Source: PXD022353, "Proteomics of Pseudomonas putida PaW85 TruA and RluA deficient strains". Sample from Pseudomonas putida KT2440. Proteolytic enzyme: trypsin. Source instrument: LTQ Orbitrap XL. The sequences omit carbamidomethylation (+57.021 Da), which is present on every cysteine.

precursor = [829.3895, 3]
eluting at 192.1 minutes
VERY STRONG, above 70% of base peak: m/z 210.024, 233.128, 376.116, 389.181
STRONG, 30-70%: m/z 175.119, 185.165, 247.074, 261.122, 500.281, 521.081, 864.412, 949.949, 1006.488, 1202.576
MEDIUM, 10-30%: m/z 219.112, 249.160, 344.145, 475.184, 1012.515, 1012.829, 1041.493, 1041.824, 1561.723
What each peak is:
  175.119 y1 +R
  500.281 y4 +PLD
  1202.576 y11
  949.949 y16++
  1006.488 y17++ +I
  247.074 b2 +MD
  376.116 b3 +E
  475.184 b4 +V
  344.145 internal DEV
Candidates:
1. MDEVIYEEFKGTGNMELPLDR [90%]
Mods: none | Calculated monoisotopic mass: 2485.1505 Da | Precursor error: -1.5 ppm | Intensity explained: 46% | Bond coverage: 7 of 20 | From protein: Transcription termination factor Rho (rho, Q88CG7) | Location: 327-347 | Protein's organism: Pseudomonas putida | Measured neutral mass: 2485.147 Da | Order taken from the database: M1-D2, Y6-K10, G11-L17, P18-D20